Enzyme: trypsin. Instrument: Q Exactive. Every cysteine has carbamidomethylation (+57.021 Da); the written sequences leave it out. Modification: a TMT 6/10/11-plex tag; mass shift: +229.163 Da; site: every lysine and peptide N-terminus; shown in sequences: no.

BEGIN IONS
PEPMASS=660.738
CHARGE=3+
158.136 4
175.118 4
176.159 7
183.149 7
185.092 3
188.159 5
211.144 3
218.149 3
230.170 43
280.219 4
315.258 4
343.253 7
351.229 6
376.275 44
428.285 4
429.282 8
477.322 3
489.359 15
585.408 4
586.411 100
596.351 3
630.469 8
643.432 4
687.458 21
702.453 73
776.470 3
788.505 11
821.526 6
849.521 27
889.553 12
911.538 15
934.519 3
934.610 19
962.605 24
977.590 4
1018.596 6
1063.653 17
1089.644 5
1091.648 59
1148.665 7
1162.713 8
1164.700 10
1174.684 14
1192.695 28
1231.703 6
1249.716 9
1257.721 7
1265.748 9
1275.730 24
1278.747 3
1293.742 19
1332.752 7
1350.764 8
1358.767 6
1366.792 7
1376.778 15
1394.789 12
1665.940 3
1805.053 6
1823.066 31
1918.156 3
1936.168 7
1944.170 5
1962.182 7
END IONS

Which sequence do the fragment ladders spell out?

The precursor, m/z 660.738 with charge state 3+, has neutral mass 1979.192 Da.

Start at 19.018 (water plus a proton) and follow the y series from the C-terminus:
y1 376.275: +357.257 = K(+229.16)
y2 489.359: +113.084 = L/I
y3 586.411: +97.052 = P
y4 687.458: +101.047 = T
y5 788.505: +101.047 = T
y6 889.553: +101.048 = T
y7 1018.596: +129.043 = E
y9 1278.747: +260.151 = possibly F + L/I (order not shown)
Going from the last y ion to the whole peptide (MH+): 701.45 = possibly D + K(+229.16), after taking off the terminal +229.16 (order not shown)

b series, N-terminal end first, starting from the mass of a proton (1.007):
b2 702.453: +701.446 = possibly D + K(+229.16), after taking off the terminal +229.16 (order not shown)
b3 849.521: +147.068 = F
b4 962.605: +113.084 = L/I
b5 1091.648: +129.043 = E
b6 1192.695: +101.047 = T
b7 1293.742: +101.047 = T
b8 1394.789: +101.047 = T
MH+ - H2O - last b ion: 567.40 = a gap (residues unknown)

That gives <701.446>FLETTTPLK; these steps do not settle the rest. L is written for L/I.

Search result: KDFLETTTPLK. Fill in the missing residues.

701.446: (tmt)-K(tmt)D, 701.448 by calculation
The whole peptide comes to 1979.191 Da, against 1979.192 measured.

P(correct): 99%
Peaks accounted for: 376.28 = y1 | 489.36 = y2 | 586.41 = y3 | 687.46 = y4 | 788.51 = y5 | 889.55 = y6 | 1018.60 = y7 | 1278.75 = y9 | 702.45 = b2 | 849.52 = b3 | 962.61 = b4 | 1091.65 = b5 | 1192.70 = b6 | 1293.74 = b7 | 1394.79 = b8 | 1174.68 = b6-H2O | 1275.73 = b7-H2O | 1376.78 = b8-H2O | 821.53 = a3 | 934.61 = a4 | 1063.65 = a5 | 1164.70 = a6 | 1265.75 = a7 | 1366.79 = a8 | 183.15 = internal-PL-CO | 211.14 = internal-PL | 230.17 = tag ion